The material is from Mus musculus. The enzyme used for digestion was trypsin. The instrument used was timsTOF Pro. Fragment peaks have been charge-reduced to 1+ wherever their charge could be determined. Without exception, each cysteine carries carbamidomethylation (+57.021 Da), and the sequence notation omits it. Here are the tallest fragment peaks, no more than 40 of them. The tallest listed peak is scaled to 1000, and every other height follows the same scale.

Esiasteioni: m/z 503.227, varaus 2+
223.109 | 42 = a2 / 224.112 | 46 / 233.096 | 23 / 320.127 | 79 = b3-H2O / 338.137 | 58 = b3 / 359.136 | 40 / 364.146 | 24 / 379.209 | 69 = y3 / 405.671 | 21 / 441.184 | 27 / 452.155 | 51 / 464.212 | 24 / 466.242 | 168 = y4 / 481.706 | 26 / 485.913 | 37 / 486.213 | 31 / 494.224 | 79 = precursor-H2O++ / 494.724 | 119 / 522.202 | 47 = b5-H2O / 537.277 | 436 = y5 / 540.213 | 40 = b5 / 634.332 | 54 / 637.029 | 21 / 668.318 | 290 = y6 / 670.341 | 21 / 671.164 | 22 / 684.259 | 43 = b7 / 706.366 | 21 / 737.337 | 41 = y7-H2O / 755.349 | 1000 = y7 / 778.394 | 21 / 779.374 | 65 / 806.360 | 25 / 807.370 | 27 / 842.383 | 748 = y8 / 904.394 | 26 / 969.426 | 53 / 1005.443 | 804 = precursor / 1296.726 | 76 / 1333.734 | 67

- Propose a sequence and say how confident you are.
  YSSMASGFR
Chance of being right: 99%
Alternatives: none found

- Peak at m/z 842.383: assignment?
  The peak at m/z 842.383 is y8: the last 8 residues (SSMASGFR), charge 1+.

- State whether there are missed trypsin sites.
  There are none.

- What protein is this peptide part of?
  PDZK1-interacting protein 1 (Pdzk1ip1, Q9CQH0), residues 83 to 91.

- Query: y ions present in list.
  y3, y4, y5, y6, y7 and y8.